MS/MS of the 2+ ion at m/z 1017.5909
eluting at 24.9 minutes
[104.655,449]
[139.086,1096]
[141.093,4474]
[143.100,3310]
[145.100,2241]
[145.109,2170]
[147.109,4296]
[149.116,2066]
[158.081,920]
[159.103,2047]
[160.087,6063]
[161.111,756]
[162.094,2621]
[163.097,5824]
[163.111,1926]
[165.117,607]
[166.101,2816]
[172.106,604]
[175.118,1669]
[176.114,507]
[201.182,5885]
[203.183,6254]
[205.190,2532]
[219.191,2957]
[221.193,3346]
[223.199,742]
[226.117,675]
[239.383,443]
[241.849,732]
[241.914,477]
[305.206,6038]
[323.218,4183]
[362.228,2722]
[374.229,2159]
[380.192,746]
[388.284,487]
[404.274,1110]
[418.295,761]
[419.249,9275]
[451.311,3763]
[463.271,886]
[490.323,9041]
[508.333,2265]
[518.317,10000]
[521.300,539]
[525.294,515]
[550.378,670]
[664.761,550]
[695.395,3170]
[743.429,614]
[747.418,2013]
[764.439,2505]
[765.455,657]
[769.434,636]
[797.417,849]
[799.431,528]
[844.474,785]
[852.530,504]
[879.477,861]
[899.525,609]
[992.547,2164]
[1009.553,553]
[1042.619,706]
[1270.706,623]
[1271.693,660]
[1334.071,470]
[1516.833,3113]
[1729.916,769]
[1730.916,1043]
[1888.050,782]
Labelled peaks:
451.31	y1 +K[+304.2054]
508.33	y2 +G
764.44	y4 +QQ
879.48	y5 +D
992.55	y6 +L
1516.83	y11
362.23	b1 +[+304.2054]-G
419.25	b2 +G
518.32	b3 +V
743.43	b5 +PQ
844.47	b6 +T
1042.62	b8 +VV
1270.71	b10 +LD
747.42	y4-NH3
490.32	a3
525.29	int PQTVV
305.21	cleaved tag
Matches:
1. [+304.2054]-GGVPQTVVLDQQGK[+304.2054] - firm
Modified residues: an iTRAQ 8-plex tag on the N-terminus and an iTRAQ 8-plex tag on K14 | Formula: C75[13C]14H152N24[15N]2O27 | Monoisotopic mass: 2033.1731 Da | Bonds covered: 10 of 13 | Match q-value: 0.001 | Taxon: Microcystis aeruginosa | Residues whose order the peaks leave open: P4-Q5

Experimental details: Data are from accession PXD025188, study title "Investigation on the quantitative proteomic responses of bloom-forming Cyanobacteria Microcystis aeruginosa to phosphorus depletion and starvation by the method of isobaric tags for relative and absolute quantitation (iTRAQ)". Species sampled: Microcystis aeruginosa. The sample: strain: FACHB-905; material: cells; medium: BG-11 with varied phosphorus; time: 7 days; mixed conditions: phosphorus 5.4 mg/L (2 replicates), 0.054 mg/L (3 replicates), 0 mg/L (3 replicates); fraction: SCX fraction 10. Proteolysis: trypsin. Tandem mass spectra were obtained on Q Exactive HF by means of HCD fragmentation.